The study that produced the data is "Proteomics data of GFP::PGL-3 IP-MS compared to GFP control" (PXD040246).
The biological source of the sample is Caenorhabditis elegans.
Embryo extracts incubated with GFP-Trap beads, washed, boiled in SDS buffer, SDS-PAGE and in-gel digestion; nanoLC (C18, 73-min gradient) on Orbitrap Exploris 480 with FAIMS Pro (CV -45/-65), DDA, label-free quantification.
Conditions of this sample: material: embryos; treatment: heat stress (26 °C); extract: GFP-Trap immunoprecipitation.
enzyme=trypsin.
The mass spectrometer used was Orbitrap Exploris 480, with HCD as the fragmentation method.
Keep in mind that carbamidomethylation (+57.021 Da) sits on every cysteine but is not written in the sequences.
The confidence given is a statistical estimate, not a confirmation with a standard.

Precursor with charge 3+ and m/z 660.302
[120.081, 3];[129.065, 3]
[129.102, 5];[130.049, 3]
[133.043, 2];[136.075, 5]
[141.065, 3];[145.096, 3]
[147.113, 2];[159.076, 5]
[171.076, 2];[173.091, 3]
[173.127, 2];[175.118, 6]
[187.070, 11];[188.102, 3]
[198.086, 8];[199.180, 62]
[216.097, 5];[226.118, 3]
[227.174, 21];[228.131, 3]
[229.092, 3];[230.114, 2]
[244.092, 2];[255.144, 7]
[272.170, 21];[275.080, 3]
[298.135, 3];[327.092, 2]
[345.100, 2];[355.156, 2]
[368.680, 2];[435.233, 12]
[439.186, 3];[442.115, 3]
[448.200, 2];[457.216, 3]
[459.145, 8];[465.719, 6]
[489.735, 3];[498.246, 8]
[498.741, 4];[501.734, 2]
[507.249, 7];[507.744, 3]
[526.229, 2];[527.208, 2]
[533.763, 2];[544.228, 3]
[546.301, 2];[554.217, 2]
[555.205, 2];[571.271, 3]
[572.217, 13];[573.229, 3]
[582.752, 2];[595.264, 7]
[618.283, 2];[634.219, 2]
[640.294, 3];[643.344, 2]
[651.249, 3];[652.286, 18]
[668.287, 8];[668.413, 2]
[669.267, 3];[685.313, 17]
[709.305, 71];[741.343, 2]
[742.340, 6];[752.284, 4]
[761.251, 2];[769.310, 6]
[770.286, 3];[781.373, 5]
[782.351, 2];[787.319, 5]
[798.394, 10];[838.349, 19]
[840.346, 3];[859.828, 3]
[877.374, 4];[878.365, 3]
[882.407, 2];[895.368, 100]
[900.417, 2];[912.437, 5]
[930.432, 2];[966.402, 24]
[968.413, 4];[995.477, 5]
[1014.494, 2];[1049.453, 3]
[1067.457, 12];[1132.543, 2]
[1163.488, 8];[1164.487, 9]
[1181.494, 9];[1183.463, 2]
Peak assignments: 175.118 is y1 +R; 272.170 is y2 +P; 435.233 is y3 +Y; 595.264 is y4 +C; 298.135 is y4^2+; 652.286 is y5 +G; 709.305 is y6 +G; 355.156 is y6^2+; 838.349 is y7 +E; 895.368 is y8 +G; 966.402 is y9 +A; 1067.457 is y10 +T; 1181.494 is y11 +N; 227.174 is b2 +LI; 571.271 is b5 +DDN; 685.313 is b6 +N; 798.394 is b7 +L; 912.437 is b8 +N; 255.144 is y2-NH3; 439.186 is y8-H2O^2+; 1163.488 is y11-H2O; 668.287 is b6-NH3; 781.373 is b7-NH3; 995.477 is b9-H2O; 199.180 is a2; 129.065 is int AG; 145.096 is int TA-CO; 159.076 is int GE-CO; 173.091 is int TA; 187.070 is int GE; 188.102 is int NT-CO; 198.086 is int NT-H2O; 216.097 is int NT; 228.131 is int NL; 229.092 is int NN; 230.114 is int TAG; 244.092 is int GEG; 275.080 is int GGC; 345.100 is int DDN; 459.145 is int DDNN; 133.043 is immonium C(cam); 136.075 is immonium Y; 1164.487 is y11-H2O M+1
Proposed peptide: LIDDNNLNTAGEGGCYPR
Confidence: 0.99
Mods: only the fixed ones; Elemental formula: C81H127N25O31S; Monoisotopic mass: 1977.8851 Da; Share of listed intensity explained: 75%; Cleavages seen: 14 of 17; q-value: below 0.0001; Source protein: ATP-dependent RNA helicase glh-1 (glh-1, P34689); Protein positions: 403-420; Protein's organism: Caenorhabditis elegans